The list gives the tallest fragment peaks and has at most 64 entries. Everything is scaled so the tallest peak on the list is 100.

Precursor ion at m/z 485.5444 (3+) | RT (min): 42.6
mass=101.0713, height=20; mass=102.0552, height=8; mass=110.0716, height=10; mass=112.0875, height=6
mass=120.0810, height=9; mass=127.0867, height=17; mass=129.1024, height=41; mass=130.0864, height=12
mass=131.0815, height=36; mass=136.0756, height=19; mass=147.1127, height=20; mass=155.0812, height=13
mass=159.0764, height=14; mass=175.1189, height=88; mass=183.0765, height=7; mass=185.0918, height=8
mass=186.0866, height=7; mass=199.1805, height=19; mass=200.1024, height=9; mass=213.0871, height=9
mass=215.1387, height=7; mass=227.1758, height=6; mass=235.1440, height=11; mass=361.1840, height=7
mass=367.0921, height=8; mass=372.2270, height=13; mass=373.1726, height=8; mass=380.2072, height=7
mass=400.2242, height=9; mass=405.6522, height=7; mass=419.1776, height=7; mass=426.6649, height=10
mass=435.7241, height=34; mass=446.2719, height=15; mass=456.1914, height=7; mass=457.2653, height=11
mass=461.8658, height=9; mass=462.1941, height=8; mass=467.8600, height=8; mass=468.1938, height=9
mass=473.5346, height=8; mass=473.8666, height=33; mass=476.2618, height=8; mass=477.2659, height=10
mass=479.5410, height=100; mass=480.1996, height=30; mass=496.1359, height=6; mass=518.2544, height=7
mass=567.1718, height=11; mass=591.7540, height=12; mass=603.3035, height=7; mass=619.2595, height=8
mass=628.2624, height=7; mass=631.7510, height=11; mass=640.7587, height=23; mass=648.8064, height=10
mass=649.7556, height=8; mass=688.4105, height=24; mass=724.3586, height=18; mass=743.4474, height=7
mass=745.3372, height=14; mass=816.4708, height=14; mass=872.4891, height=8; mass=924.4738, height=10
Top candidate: AQEEAERLEADR and a calcium ion in place of two protons (+37.947 Da), position not fixed by the fragments
Confidence: strong
Fragment matches:
mz,ion
175.12,y1
361.18,y3
603.30,y5
380.21,y6(2+)
628.26,y10(2+)
419.18,y10(3+)
461.87,y11(3+)
200.10,b2
367.09,b3
496.14,b4
567.17,b5
426.66,b7(2+)
640.76,b11(2+)
435.72,y7-18(2+)
619.26,y10-18(2+)
183.08,b2-17
631.75,b11-18(2+)
479.54,prec-18(3+)
101.07,imm Q
102.06,imm E
112.09,imm R-17

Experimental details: Organisms in this study: Homo sapiens and Mus musculus. Proteins were cut into peptides with trypsin. Acquisition was done on Q Exactive.